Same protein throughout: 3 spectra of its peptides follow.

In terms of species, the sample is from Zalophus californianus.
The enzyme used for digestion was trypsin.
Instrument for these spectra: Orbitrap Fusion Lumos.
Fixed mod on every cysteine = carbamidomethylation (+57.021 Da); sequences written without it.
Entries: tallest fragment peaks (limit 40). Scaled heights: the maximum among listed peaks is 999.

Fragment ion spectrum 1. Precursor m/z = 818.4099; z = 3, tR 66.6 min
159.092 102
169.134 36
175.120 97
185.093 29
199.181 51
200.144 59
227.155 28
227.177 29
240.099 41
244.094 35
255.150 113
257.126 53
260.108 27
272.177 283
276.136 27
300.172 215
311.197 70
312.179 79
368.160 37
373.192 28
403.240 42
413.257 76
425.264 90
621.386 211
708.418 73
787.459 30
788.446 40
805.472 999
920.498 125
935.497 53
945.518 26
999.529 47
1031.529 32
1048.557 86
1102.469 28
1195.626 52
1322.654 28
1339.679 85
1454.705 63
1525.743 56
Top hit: WLLMQQQADGSFQDPSPVLHR [99%]
Peak identities: [(175.120, "y1 +R"), (312.179, "y2 +H"), (425.264, "y3 +L"), (621.386, "y5 +PV"), (311.197, "y5 2+"), (708.418, "y6 +S"), (805.472, "y7 +P"), (403.240, "y7 2+"), (920.498, "y8 +D"), (1048.557, "y9 +Q"), (1195.626, "y10 +F"), (1339.679, "y12 +GS"), (1454.705, "y13 +D"), (1525.743, "y14 +A"), (300.172, "b2 +WL"), (413.257, "b3 +L"), (787.459, "y7-H2O"), (788.446, "y7-NH3"), (1031.529, "y9-NH3"), (1322.654, "y12-NH3"), (272.177, "a2"), (185.093, "int. PS"), (199.181, "int. LL-CO"), (227.177, "int. LL"), (244.094, "int. QD"), (257.126, "int. QQ"), (260.108, "int. MQ"), (276.136, "int. FQ"), (373.192, "int. LMQ"), (159.092, "imm W")]

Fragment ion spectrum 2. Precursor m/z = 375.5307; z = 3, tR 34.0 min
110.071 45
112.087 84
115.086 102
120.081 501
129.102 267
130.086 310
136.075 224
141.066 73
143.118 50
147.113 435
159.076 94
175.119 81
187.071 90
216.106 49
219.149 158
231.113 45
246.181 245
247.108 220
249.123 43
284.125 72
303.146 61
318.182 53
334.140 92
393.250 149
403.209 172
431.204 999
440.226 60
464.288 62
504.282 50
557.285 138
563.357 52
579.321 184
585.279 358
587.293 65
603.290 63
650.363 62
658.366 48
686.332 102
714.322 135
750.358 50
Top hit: EYRPGEFVK [99%]
Peak identities: [(147.113, "y1 +K"), (246.181, "y2 +V"), (393.250, "y3 +F"), (579.321, "y5 +GE"), (603.290, "b5"), (129.102, "y1-H2O"), (130.086, "y1-NH3"), (504.282, "y4-H2O"), (431.204, "b3-H2O"), (216.106, "b3-H2O 2+"), (585.279, "b5-H2O"), (714.322, "b6-H2O"), (159.076, "int. GE-CO"), (187.071, "int. GE"), (284.125, "int. PGE"), (334.140, "int. GEF"), (440.226, "int. RPGE"), (112.087, "imm R-NH3"), (120.081, "imm F"), (136.075, "imm Y")]

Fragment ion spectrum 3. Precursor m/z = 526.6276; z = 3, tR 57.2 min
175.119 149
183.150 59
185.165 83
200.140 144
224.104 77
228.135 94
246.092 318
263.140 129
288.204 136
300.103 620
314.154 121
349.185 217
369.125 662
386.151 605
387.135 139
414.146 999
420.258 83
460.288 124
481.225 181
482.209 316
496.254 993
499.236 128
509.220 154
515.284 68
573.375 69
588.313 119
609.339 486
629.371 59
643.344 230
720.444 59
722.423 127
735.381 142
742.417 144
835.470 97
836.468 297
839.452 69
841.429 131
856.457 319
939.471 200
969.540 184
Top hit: KTDIQGVNLLFSSR [99%]
Peak identities: [(175.119, "y1 +R"), (349.185, "y3 +SS"), (496.254, "y4 +F"), (609.339, "y5 +L"), (722.423, "y6 +L"), (836.468, "y7 +N"), (643.344, "b6"), (742.417, "b7 +V"), (856.457, "b8 +N"), (969.540, "b9 +L")]

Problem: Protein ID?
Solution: Complement C4-B-like (LOC113927201, A0A6J2DQU4).